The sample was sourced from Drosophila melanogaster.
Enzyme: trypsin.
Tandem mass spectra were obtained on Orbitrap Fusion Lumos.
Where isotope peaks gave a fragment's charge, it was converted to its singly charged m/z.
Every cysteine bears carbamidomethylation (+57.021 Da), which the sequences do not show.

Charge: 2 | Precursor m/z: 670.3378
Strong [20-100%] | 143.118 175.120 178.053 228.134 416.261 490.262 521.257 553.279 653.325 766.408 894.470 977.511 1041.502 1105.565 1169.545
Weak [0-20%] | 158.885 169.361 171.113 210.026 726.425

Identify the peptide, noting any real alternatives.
{"VAGAM(ox)QLYSVER": "99%"}

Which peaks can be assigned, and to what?
143.12 [a2] | 171.11 [b2] | 175.12 [y1] | 228.13 [b3] | 490.26 [y4] | 521.26 [y8(2+)] | 653.33 [y5] | 766.41 [y6] | 894.47 [y7] | 977.51 [y8-64] | 1041.50 [y8] | 1105.57 [y10-64]

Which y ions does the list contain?
y1, y4, y5, y6, y7 and y8.

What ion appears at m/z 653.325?
The peak at m/z 653.325 comes from y5, that is, the last 5 residues (YSVER), charge 1+.

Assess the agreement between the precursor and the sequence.
From the calculated m/z, 670.3374, an error of +0.6 ppm follows.